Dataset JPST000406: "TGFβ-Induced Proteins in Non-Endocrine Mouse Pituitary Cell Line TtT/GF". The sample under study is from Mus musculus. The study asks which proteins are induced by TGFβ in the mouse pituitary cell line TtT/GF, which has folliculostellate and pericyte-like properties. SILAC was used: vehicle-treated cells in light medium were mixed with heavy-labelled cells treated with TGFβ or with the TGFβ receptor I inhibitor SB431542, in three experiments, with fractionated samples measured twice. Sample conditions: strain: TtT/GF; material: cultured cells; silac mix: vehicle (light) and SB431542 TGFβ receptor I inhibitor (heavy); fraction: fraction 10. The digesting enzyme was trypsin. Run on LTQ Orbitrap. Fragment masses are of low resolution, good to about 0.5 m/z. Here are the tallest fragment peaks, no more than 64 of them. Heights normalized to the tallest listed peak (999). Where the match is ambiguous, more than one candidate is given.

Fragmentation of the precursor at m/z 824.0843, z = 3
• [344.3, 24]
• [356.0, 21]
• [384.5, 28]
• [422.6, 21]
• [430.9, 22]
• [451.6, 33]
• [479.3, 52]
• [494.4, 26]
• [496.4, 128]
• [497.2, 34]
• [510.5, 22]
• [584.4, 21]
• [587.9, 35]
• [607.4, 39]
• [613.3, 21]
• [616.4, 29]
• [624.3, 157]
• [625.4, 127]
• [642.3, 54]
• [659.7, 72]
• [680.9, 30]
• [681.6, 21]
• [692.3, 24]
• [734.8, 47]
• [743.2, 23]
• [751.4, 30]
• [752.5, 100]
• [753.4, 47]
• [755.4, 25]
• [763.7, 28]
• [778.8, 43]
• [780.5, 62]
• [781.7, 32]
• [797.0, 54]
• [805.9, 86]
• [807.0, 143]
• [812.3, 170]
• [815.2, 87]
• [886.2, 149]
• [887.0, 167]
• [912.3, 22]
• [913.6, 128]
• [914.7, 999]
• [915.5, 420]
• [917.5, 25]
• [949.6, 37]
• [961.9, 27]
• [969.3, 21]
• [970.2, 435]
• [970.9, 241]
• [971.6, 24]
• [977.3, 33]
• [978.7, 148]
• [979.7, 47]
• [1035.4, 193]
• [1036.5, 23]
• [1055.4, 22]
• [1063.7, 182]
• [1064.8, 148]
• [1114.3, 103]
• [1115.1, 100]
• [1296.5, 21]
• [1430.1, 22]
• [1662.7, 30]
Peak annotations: 344.3 b4, 587.9 y11^2, 616.4 y12^2, 624.3 b7-H2O or y6-H2O, 659.7 y13^2, 752.5 b17-H2O^2, 755.4 y7, 886.2 y18^2, 914.7 y19^2 or b20^2, 970.2 y20-H2O^2, 1035.4 y21^2 or b12-H2O, 1114.3 y23^2, 1296.5 b15
Potential peptides:
- GGQTGLQGPGLSVSGPQGHLESESGK[Label:13C(6)], very strong, 99%
PTMs: a heavy SILAC label on K26
Monoisotopic mass: 2469.2191 Da
Error: +4.8 ppm
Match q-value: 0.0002
Source protein: AHNAK nucleoprotein (Ahnak, E9Q616)
Location: 5403-5428
Observed mass: 2469.231 Da
Order not fixed by the main ion series: G1-Q3, G5-G8, P9-V13, P16-H19, L20-K26